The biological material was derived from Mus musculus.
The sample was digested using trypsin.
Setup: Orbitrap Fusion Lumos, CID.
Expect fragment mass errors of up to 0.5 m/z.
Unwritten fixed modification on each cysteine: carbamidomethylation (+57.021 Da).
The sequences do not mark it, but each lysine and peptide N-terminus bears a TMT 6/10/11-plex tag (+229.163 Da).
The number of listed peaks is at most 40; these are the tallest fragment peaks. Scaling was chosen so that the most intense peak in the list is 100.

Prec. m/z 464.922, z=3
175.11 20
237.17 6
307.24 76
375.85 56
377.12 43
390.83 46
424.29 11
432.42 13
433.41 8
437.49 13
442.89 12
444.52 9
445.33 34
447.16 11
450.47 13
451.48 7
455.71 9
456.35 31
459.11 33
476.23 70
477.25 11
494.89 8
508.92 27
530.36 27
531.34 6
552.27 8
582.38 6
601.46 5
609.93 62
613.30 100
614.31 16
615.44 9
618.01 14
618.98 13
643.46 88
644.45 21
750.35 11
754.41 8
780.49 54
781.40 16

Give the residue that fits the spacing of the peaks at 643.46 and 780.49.
The match is histidine (H): gap 137.03, residue mass 137.06.

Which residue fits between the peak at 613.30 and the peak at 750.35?
A residue mass of 137.06, that of histidine (H), matches the observed gap of 137.05.

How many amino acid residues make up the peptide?
11 residues in total.

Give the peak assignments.
y1 (175.11) | y5^2+ (307.24) | y6^2+ (375.85) | y3 (377.12) | b6^2+ (390.83) | y7^2+ (432.42) | b7-18^2+ (450.47) | y4 (476.23) | y4 M+1 (477.25) | b8^2+ (508.92) | b4 (530.36) | b4 M+1 (531.34) | b9^2+ (552.27) | b10^2+ (609.93) | y5 (613.30) | y5 M+1 (614.31) | b5 (643.46) | b5 M+1 (644.45) | y6 (750.35) | b6 (780.49) | b6 M+1 (781.40)

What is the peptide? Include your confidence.
TGAALHHVSDR (99%)